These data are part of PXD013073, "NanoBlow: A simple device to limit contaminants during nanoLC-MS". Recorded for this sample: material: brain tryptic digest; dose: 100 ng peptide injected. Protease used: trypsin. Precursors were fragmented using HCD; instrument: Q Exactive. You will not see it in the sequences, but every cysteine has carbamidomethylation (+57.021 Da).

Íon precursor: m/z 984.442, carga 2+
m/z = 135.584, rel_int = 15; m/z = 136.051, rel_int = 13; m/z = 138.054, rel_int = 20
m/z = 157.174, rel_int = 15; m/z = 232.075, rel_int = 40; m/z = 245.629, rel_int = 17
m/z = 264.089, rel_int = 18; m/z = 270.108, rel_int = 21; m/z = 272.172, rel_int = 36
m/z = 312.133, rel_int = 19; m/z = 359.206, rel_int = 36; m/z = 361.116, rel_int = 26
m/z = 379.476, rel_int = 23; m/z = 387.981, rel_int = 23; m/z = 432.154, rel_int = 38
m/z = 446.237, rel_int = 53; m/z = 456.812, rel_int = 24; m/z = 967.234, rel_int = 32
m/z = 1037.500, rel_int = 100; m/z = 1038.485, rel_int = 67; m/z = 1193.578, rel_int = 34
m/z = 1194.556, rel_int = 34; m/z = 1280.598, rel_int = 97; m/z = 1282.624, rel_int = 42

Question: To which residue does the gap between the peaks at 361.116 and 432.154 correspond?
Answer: Spacing 71.038 -> alanine (A), residue mass 71.037.

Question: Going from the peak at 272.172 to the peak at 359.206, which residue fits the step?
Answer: Taking the difference yields 87.034, in agreement with serine (S), residue mass 87.032.

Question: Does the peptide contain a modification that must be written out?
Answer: No reportable modification.

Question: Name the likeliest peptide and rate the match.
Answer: ACEAQQSGVGFCNLSSPR (99%)

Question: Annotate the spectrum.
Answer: 232.075 b2, 272.172 y2, 359.206 y3, 361.116 b3, 432.154 b4, 446.237 y4, 1037.500 y9, 1193.578 y11, 1280.598 y12

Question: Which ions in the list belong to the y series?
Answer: y2, y3, y4, y9, y11 and y12.